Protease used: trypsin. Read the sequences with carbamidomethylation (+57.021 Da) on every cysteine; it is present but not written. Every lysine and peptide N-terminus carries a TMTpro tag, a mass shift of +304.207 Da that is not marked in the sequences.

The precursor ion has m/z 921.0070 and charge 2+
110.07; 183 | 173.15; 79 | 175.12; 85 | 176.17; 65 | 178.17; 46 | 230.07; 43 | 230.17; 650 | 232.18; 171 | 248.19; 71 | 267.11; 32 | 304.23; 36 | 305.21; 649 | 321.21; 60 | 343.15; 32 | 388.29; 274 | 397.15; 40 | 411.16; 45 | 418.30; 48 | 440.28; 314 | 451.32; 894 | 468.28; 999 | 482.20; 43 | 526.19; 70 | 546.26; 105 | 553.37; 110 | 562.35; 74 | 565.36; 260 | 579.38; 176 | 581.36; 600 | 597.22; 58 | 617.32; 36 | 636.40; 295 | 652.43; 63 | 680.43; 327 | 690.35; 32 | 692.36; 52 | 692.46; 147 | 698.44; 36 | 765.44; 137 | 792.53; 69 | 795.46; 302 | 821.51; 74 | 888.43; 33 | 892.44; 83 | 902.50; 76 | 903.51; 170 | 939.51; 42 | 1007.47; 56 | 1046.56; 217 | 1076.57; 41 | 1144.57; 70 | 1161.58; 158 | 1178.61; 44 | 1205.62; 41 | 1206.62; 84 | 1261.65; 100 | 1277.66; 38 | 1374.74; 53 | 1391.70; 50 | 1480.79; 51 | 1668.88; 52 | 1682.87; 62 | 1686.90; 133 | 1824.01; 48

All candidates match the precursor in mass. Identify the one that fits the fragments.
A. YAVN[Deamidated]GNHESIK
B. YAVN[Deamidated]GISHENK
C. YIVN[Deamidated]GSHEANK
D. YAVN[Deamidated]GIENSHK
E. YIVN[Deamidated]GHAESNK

Best fit: C

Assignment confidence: 0.99
Peak labels: 110.07 immonium H, 267.11 int. HE, 305.21 tag ion, 397.15 int. N[Deamidated]GSH, 411.16 int. GSHE, 440.28 a1, 451.32 y1, 468.28 b1, 553.37 a2, 565.36 y2, 581.36 b2, 636.40 y3, 652.43 a3, 680.43 b3, 765.44 y4, 795.46 b4, 902.50 y5, 939.51 b6, 1046.56 y7, 1076.57 b7, 1161.58 y8, 1205.62 b8